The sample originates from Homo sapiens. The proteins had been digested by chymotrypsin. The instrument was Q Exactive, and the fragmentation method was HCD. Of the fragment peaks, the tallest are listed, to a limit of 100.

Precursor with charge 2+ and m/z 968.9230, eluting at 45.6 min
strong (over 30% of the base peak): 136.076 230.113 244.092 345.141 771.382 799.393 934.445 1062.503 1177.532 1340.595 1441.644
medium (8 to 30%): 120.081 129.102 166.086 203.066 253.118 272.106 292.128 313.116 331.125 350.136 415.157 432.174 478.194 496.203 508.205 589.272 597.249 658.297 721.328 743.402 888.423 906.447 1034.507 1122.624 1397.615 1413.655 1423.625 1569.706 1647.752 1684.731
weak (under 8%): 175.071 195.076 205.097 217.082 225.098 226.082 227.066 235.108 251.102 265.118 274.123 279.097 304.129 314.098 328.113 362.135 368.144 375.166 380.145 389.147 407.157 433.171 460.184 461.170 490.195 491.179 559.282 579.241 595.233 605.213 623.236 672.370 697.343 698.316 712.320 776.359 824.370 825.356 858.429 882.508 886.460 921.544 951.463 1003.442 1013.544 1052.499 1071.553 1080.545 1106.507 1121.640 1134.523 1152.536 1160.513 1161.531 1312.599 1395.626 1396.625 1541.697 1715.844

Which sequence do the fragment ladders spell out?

Given a precursor m/z of 968.9230 and a charge of 2+, the neutral mass equals 1935.831 Da.

Beginning at water plus a proton (19.018), read the y ions from the C-terminus:
y1 166.086: +147.068 = F
y2 253.118: +87.032 = S
y3 368.144: +115.026 = D
y4 496.203: +128.059 = Q
y5 597.249: +101.046 = T
MH+ - last y ion: 1339.59 = a stretch of undetermined residues

b series read N-terminus first; origin at a proton (1.007):
b? 658.297: +657.290 = a stretch of undetermined residues
b? 771.382: +113.085 = L/I
b? 934.445: +163.063 = Y
b? 1062.503: +128.058 = Q
b? 1177.532: +115.029 = D
b? 1340.595: +163.063 = Y
b? 1441.644: +101.049 = T
b? 1569.706: +128.062 = Q
b? 1684.731: +115.025 = D
From the last b ion to the whole peptide (MH+, less water): 234.10 = maybe A + Y, or F + S, or H + P; order not shown

Result: [657.290 Da]LYQDYTQDSF, incomplete where a mass is shown. I and L are not distinguished.

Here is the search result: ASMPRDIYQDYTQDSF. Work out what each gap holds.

The gap of 657.290 is ASMPRD, calculated 657.290.
Calculated mass 1935.831 Da; observed 1935.831 Da.

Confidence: very high, 99%
Assignments:
imm. F	120.081
imm. Y	136.076
y1	166.086
internal-DS-CO	175.071
internal-DS	203.066
internal-TQ	230.113
y2-H2O	235.108
internal-QD	244.092
internal-DY-CO	251.102
y2	253.118
internal-YT	265.118
b3-H2O	272.106
internal-DY	279.097
internal-YQ	292.128
internal-QDS-H2O	313.116
internal-QDS	331.125
internal-TQD	345.141
y3-H2O	350.136
internal-DYT-H2O	362.135
y3	368.144
internal-DYT	380.145
internal-YQD	407.157
internal-TQDS	432.174
y4-H2O	478.194
y4	496.203
internal-QDYT	508.205
y5-H2O	579.241
b10²⁺	589.272
y5	597.249
b6	658.297
b12-H2O²⁺	712.320
b12²⁺	721.328
b7	771.382
y13²⁺	824.370
a8	906.447
b8	934.445
a9	1034.507
b9	1062.503
b10-NH3	1160.513
b10	1177.532
a11	1312.599
b11	1340.595
a12	1413.655
b12-H2O	1423.625
b12	1441.644
a13	1541.697
b13	1569.706
b14	1684.731